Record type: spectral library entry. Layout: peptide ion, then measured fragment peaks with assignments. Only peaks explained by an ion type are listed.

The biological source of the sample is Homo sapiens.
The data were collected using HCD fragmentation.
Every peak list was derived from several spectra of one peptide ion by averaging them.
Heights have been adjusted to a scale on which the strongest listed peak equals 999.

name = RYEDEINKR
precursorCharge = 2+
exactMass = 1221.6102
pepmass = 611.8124
{903.452, 999} [y7];{136.075, 879} [Imm-Y];{774.410, 879} [y6];{175.119, 777} [y1];{659.384, 649} [y5]
{530.341, 347} [y4];{1066.517, 267} [y8];{417.257, 237} [y3];{885.442, 217} [y7-H2O];{265.118, 129} [YE-CO internal]
{303.214, 124} [y2];{533.763, 79} [y8++];{400.231, 79} [y3-NH3];{158.092, 69} [y1-NH3];{757.388, 66} [y6-NH3]
{293.114, 64} [YE internal];{603.300, 57} [precursor-NH3++];{443.226, 34} [y7-H2O++]
Confidence in the match: 99%